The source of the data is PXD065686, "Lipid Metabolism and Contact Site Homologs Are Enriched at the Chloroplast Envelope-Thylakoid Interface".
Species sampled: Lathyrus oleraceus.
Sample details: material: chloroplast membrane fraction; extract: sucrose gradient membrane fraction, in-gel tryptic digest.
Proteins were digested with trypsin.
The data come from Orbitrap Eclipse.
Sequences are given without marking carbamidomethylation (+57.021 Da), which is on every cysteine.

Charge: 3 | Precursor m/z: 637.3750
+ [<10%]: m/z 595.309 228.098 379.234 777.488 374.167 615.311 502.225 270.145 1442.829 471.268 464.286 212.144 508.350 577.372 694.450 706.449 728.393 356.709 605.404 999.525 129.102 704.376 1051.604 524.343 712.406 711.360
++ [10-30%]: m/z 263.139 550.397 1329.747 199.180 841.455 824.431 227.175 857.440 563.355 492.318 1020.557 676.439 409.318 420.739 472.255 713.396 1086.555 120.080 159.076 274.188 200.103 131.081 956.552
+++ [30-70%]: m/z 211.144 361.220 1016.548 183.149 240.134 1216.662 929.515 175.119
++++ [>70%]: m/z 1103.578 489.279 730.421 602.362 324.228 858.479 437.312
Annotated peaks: 175.119 = y1; 274.188 = y2; 361.220 = y3; 489.279 = y4; 602.362 = y5; 730.421 = y6; 858.479 = y7; 929.515 = y8; 1016.548 = y9; 1103.578 = y10; 1216.662 = y11; 1329.747 = y12; 1442.829 = y13; 159.076 = b2; 694.450 = b7; 471.268 = y4-H2O; 472.255 = y4-NH3; 712.406 = y6-H2O; 713.396 = y6-NH3; 356.709 = y6-H2O^2; 841.455 = y7-NH3; 420.739 = y7-H2O^2; 999.525 = y9-NH3; 1086.555 = y10-NH3; 240.134 = b3-H2O; 563.355 = b6-H2O; 676.439 = b7-H2O; 131.081 = a2; 183.149 = PL-CO internal; 199.180 = LI-CO internal; 200.103 = AQ internal; 211.144 = PL internal; 227.175 = LI internal; 324.228 = PLI internal; 374.167 = SSAQ internal; 437.312 = PLIL internal; 550.397 = PLILI internal
Candidates:
1. ASVPLILISSAQQIQSVR [near certain]
Bonds covered: 14 of 17
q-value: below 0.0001
Precursor neutral mass: 1909.103 Da
Stretches of unproven order: A1-S2, V3-L5